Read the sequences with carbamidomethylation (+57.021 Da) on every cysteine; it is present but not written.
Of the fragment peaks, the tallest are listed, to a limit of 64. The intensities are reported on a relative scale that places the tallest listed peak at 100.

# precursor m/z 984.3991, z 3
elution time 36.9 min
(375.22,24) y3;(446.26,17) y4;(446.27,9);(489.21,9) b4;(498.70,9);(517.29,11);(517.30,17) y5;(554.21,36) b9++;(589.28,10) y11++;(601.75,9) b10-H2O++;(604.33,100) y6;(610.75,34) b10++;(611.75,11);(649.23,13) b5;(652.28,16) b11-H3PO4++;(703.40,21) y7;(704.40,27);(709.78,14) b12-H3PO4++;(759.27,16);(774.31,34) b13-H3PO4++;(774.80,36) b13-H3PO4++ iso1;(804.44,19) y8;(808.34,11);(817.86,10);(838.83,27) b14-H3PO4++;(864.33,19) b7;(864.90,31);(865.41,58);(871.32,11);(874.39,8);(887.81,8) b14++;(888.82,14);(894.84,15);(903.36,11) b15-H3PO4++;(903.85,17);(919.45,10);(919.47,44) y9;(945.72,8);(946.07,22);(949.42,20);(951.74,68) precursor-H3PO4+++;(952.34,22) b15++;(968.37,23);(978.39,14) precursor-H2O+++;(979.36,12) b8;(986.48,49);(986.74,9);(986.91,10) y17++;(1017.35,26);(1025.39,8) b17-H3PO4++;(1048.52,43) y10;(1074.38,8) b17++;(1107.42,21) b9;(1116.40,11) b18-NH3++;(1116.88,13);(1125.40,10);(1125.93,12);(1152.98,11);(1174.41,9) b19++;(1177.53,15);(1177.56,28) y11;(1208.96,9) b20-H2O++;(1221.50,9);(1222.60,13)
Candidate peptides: {"STHYCSQDQLT(+79.97)DEEEEDTVSAADLK": "99%"}
Mods: phosphorylation on T11
Molecular formula: C116H180N31O55PS
Explained intensity: 61%
Cleavages seen: 15 of 24
Organism: Homo sapiens
Specificity: one end was not made by the enzyme

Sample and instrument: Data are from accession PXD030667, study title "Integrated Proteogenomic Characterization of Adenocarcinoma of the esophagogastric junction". The sample under study is from Homo sapiens. The proteins were cleaved with trypsin. The instrument in this experiment was autoflex.